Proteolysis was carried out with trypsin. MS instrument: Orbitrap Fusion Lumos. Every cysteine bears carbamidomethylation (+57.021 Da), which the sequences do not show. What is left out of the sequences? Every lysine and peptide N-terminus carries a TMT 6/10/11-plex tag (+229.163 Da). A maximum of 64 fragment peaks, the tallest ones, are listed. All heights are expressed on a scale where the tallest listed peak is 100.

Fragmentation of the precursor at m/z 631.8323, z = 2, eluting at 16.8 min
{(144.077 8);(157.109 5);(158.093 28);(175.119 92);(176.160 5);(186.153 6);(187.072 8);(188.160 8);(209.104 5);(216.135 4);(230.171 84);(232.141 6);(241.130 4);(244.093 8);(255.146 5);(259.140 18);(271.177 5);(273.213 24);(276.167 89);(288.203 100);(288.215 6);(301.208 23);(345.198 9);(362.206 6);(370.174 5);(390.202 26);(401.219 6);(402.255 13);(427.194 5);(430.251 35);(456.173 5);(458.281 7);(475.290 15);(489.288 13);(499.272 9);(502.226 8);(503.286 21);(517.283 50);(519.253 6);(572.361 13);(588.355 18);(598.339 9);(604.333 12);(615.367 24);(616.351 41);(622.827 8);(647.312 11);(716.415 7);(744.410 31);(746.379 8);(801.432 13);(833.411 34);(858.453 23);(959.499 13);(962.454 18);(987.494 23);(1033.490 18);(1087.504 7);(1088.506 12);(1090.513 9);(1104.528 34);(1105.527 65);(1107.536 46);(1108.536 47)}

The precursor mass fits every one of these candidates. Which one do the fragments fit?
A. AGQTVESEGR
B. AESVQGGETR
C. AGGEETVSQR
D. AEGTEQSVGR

Final answer: B, AESVQGGETR.

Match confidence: secure, 99%
Fragment ions: {"157.11": "y1-H2O", "158.09": "y1-NH3", "175.12": "y1", "187.07": "internal-GE", "230.17": "intact tag", "244.09": "internal-GGE", "259.14": "y2-NH3", "273.21": "a1", "276.17": "y2", "301.21": "b1", "402.26": "a2", "430.25": "b2", "489.29": "a3", "499.27": "b3-H2O", "502.23": "y5-NH3", "517.28": "b3", "519.25": "y5", "588.36": "a4", "598.34": "b4-H2O", "616.35": "b4", "622.83": "precursor-H2O^2", "647.31": "y6", "716.42": "a5", "744.41": "b5", "746.38": "y7", "801.43": "b6", "833.41": "y8", "858.45": "b7", "959.50": "a8", "962.45": "y9", "987.49": "b8"}